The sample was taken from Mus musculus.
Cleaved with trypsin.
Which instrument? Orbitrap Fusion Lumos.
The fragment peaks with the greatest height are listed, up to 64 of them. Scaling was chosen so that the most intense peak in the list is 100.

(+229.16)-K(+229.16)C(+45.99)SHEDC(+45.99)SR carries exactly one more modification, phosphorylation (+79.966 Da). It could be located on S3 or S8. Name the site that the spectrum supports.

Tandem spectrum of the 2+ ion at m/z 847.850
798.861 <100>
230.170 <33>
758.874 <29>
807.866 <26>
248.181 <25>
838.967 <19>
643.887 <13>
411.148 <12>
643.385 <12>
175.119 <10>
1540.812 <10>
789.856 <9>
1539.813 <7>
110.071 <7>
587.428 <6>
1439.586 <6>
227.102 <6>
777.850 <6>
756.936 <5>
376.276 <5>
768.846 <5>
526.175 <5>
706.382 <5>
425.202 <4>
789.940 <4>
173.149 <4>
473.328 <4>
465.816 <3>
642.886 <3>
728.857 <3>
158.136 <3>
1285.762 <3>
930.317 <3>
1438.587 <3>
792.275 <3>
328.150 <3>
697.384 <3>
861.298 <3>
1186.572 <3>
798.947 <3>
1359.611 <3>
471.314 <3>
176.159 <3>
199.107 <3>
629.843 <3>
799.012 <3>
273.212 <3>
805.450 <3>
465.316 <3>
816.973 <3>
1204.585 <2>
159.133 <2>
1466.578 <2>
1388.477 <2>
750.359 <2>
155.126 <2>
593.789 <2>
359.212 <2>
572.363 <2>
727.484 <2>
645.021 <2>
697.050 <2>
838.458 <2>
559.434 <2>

S3 fits y3 at 411.148, y4 at 526.175 and y6 at 792.275; the alternative, S8, fails to. Answer: S3 ((+229.16)-K(+229.16)C(+45.99)S(+79.97)HEDC(+45.99)SR).

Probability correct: 0.99
Peak labels:
m/z 110.071: immonium H
m/z 175.119: y1
m/z 230.170: whole tag
m/z 411.148: y3
m/z 526.175: y4
m/z 559.434: a1
m/z 587.428: b1
m/z 593.789: b6-H3PO4++
m/z 792.275: y6
m/z 798.861: parent-H3PO4++
m/z 805.450: b3-H3PO4
m/z 861.298: y7-H3PO4
m/z 1186.572: b6-H3PO4